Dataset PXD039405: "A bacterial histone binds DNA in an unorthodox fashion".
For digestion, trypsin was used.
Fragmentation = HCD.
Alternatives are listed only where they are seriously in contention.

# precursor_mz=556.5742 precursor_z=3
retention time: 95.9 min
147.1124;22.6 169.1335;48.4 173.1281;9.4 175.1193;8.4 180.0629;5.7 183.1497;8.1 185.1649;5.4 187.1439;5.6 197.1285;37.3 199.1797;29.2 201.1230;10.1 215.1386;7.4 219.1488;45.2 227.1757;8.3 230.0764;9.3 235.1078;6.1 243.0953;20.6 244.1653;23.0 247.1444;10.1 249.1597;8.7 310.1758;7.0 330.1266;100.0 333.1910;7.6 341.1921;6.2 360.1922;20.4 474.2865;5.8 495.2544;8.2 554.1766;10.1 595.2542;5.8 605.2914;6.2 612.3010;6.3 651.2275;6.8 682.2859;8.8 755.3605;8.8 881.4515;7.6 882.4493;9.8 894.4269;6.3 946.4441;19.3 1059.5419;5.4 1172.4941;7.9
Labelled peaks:
- y1, 147.1124
- y2, 310.1758
- y7, 755.3605
- b4, 554.1766
- b5, 651.2275
Candidate peptides: {"MFC[+57.0215]DPVYASSAEYK": "90%"}
Modified residues: carbamidomethylation on C3; Formula: C74H106N16O24S2; Intensity explained: 9%; Cleavages seen: 5 of 13; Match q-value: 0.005; From protein: Methyl-accepting chemotaxis protein (mcpA, Q6MJE7); Protein positions: 213-226; Neutral mass: 1666.701 Da